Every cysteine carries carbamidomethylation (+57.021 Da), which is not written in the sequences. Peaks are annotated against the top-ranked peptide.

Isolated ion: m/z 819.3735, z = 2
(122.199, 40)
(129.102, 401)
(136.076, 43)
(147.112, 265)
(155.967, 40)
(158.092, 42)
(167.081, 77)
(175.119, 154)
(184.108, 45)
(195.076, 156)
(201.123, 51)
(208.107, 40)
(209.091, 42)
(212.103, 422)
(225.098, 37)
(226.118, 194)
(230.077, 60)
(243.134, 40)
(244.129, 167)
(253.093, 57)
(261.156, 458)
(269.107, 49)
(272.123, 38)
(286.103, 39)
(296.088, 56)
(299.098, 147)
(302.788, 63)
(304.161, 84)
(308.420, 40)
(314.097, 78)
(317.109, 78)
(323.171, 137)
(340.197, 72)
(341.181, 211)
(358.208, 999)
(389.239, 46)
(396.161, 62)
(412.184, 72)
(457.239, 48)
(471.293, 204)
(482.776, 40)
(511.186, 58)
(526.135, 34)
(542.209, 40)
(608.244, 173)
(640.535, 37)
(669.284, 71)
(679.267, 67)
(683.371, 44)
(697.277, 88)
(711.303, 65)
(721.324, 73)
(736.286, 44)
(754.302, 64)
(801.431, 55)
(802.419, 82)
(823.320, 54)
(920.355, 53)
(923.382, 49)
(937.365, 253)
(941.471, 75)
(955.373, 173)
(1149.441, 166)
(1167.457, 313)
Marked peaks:
m/z 129.102: y1-H2O
m/z 147.112: y1
m/z 184.108: int(NP-CO)
m/z 201.123: int(SL)
m/z 212.103: int(NP)
m/z 225.098: int(DH-CO)
m/z 244.129: y2-NH3
m/z 253.093: int(DH)
m/z 261.156: y2
m/z 314.097: b3-H2O
m/z 340.197: y3-H2O
m/z 341.181: y3-NH3
m/z 358.208: y3
m/z 396.161: int(HGSN)
m/z 471.293: y4
m/z 542.209: b5-H2O
m/z 669.284: a6
m/z 679.267: b6-H2O
m/z 683.371: y6
m/z 697.277: b6
m/z 736.286: b7-H2O
m/z 754.302: b7
m/z 823.320: b8-H2O
m/z 937.365: b9-H2O
m/z 941.471: y9
m/z 955.373: b9
m/z 1149.441: b11-H2O
m/z 1167.457: b11
Suggested sequence: EDSLDHGSNPDLPNK [99%]
Formula: C67H104N20O28 | Precursor error: -0.3 ppm | Cleavages seen: 7 of 14 | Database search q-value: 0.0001 | Protein: Twinfilin-1 (TWF1, P53250) | Species: Saccharomyces cerevisiae | Order not fixed by the main ion series: E1-H6, S8-N9, P10-D11

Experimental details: Origin (species): Saccharomyces cerevisiae. Sample details: medium: YPD. The proteins were cleaved with trypsin. Measured on Q Exactive HF.